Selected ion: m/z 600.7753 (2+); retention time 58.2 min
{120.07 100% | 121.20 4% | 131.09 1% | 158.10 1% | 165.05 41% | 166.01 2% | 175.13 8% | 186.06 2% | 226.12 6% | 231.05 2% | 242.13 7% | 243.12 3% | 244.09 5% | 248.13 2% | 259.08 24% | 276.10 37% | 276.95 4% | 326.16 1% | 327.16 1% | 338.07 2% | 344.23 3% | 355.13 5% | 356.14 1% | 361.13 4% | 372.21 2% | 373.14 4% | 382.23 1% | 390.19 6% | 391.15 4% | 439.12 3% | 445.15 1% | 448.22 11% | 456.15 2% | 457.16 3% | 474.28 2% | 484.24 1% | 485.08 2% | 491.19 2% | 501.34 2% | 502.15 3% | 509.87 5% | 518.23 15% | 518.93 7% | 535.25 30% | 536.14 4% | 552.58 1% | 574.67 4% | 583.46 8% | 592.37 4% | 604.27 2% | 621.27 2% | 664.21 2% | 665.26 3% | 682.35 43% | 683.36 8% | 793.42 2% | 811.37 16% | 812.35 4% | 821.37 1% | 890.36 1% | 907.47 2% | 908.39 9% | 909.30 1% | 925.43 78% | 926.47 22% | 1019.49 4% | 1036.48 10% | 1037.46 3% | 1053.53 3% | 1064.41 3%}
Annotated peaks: {"y7+": 925.43, "y5+": 682.35, "b2+": 276.10, "y4+": 535.25, "b2-NH3+": 259.08, "y7+ 13C": 926.47, "y6+": 811.37, "y4-NH3+ or y8-H2O++": 518.23, "y3+": 448.22, "y8-NH3+": 1036.48, "y7-NH3+": 908.39, "y5+ 13C": 683.36, "y1+": 175.13, "b3+": 390.19, "y4+ 13C": 536.14, "b3-NH3+": 373.14, "y2+": 361.13, "y8-NH3+ 13C": 1037.46, "b4-NH3+": 502.15, "y2-NH3+": 344.23, "y8+": 1053.53, "y5-NH3+": 665.26, "y7-H2O+": 907.47, "y6-H2O+": 793.42, "a4+": 491.19, "b4-H2O+": 501.34, "a2+": 248.13, "y7-NH3+ 13C": 909.30}
Candidate sequences:
- FQNEFSSWR | 99%
Calculated monoisotopic mass: 1199.5360 Da
Error: +0.1 ppm
Bond coverage: 8 of 8
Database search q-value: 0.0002
Neutral mass: 1199.536 Da

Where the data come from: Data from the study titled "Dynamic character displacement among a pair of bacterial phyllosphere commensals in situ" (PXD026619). Species in the dataset: Rhizobium sp. Leaf68 and Sphingomonas sp. Leaf257. Protease: trypsin. Instrument used: Orbitrap Fusion. Fragmentation used: HCD. Expect fragment mass errors of up to 0.5 m/z.